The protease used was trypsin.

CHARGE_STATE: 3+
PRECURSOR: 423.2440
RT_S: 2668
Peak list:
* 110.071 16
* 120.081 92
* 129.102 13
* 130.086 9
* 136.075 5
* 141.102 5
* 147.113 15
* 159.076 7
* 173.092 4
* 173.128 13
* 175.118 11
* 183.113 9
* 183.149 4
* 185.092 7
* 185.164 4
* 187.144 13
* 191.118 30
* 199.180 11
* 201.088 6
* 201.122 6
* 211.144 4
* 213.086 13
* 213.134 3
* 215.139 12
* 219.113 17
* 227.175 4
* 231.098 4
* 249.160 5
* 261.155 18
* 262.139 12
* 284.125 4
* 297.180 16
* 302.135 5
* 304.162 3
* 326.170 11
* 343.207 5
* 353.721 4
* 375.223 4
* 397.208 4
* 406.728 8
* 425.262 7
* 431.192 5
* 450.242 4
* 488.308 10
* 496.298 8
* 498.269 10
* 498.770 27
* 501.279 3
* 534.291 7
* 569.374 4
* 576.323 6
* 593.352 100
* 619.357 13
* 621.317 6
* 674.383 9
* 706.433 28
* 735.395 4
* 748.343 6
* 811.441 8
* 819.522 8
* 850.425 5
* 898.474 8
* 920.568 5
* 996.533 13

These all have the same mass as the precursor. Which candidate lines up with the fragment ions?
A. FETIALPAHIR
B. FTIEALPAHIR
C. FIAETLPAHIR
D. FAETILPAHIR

Choice D, FAETILPAHIR.

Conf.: 99%
Identified fragments: 593.352 (y5), 120.081 (immonium F), 191.118 (a2), 706.433 (y6), 219.113 (b2), 110.071 (immonium H), 297.180 (y5++), 187.144 (int(TI-CO)), 213.086 (int(ET-H2O)), 215.139 (int(TI)), 199.180 (int(IL-CO)), 175.118 (y1), 496.298 (y4), 819.522 (y7), 425.262 (y3), 576.323 (y5-NH3), 201.088 (int(AE)), 302.135 (int(AET)), 431.192 (b4-H2O), 920.568 (y8), 173.092 (int(AE-CO)), 211.144 (int(LP)), 183.149 (int(LP-CO)), 231.098 (int(ET)), 284.125 (int(AET-H2O)), 353.721 (y6++), 227.175 (int(IL)), 213.134 (y3++)
Probably co-isolated: LSAPSHWLLDK [z=3] - 147.113 (y1), 201.122 (b2), 262.139 (y2), 375.223 (y3), 488.308 (y4), 674.383 (y5), 811.441 (y6), 898.474 (y7)